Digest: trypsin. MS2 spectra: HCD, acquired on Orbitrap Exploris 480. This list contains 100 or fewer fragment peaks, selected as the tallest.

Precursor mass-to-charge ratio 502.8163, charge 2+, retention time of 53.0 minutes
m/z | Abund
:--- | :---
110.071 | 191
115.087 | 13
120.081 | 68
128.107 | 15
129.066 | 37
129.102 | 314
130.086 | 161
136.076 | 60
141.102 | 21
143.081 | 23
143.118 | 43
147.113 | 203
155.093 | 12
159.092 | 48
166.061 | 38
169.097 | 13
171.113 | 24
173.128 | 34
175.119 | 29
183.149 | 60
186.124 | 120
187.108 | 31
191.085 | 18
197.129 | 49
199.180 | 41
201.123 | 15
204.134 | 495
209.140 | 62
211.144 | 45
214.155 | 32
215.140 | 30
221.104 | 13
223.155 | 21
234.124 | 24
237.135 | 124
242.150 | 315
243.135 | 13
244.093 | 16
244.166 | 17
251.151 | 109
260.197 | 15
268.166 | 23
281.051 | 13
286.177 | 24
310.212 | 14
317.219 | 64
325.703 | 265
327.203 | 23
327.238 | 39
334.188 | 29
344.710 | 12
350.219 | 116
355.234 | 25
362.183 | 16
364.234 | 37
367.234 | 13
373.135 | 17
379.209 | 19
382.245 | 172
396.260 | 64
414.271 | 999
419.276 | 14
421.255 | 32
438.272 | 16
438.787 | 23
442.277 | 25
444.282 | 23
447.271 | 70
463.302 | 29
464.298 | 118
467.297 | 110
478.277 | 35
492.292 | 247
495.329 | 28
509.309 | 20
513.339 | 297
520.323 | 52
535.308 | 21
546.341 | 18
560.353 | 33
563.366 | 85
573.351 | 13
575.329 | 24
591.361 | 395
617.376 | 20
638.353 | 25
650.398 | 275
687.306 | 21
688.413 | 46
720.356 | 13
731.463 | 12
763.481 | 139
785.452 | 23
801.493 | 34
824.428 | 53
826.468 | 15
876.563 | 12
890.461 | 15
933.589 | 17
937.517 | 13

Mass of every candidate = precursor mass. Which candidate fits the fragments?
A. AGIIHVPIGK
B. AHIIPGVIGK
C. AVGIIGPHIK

Final answer: A, AGIIHVPIGK.

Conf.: secure, 99%
Explained peaks:
- H immonium, 110.071
- b2, 129.066
- y1-H2O, 129.102
- y1-NH3, 130.086
- GI-CO internal, 143.118
- y1, 147.113
- GI internal, 171.113
- PI-CO internal, 183.149
- y2-H2O, 186.124
- y2-NH3, 187.108
- VP internal, 197.129
- y2, 204.134
- HV-CO internal, 209.140
- PI internal, 211.144
- a3, 214.155
- IH-CO internal, 223.155
- HV internal, 237.135
- b3, 242.150
- IH internal, 251.151
- PIG internal, 268.166
- VPI internal, 310.212
- y3, 317.219
- y6^2, 325.703
- a4, 327.238
- HVP internal, 334.188
- b7^2, 344.710
- IHV internal, 350.219
- b4, 355.234
- IIH internal, 364.234
- VPIG internal, 367.234
- y7^2, 382.245
- y4-H2O, 396.260
- y4, 414.271
- GIIH internal, 421.255
- y8^2, 438.787
- IHVP internal, 447.271
- IIHV internal, 463.302
- a5, 464.298
- y9^2, 467.297
- b5, 492.292
- y5, 513.339
- a6, 563.366
- b6-H2O, 573.351
- b6, 591.361
- y6, 650.398
- b7, 688.413
- y7, 763.481
- b8, 801.493
- y8, 876.563
- y9, 933.589